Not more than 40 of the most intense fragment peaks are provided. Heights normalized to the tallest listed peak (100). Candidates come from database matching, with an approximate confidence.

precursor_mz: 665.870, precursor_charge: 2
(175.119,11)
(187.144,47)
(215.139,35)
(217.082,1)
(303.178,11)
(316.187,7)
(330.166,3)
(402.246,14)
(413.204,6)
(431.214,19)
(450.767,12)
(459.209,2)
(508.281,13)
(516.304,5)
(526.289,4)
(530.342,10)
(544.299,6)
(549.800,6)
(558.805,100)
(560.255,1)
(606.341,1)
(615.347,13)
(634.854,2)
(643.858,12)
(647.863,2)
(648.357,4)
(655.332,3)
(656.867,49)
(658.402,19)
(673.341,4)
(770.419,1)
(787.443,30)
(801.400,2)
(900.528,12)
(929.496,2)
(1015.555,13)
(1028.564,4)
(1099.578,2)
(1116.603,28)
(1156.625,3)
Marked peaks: 175.119 (y1), 187.144 (a2), 215.139 (b2), 217.082 (internal TD), 303.178 (y2), 316.187 (b3), 330.166 (internal LTD), 402.246 (y3), 413.204 (b4-H2O), 431.214 (b4), 450.767 (y7²⁺), 459.209 (internal TDIE), 508.281 (y8²⁺), 516.304 (a5), 526.289 (b5-H2O), 530.342 (y4), 544.299 (b5), 549.800 (y9-H2O²⁺), 558.805 (y9²⁺), 606.341 (y10-H2O²⁺), 615.347 (y10²⁺), 655.332 (b6-H2O), 656.867 (precursor-H2O²⁺), 658.402 (y5), 673.341 (b6), 770.419 (y6-NH3), 787.443 (y6), 801.400 (b7), 900.528 (y7), 929.496 (b8), 1015.555 (y8), 1028.564 (b9), 1099.578 (y9-NH3), 1116.603 (y9), 1156.625 (b10)
Candidate peptides: {"TLTDIEQKVQR": 0.99}
Elemental formula: C56H99N17O20 | Monoisotopic mass: 1329.7252 Da | Precursor neutral mass: 1329.725 Da | Order taken from the database: none

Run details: Experimental condition: run type: standard. Ion dissociation was performed by HCD. The sample consists of synthetic peptides.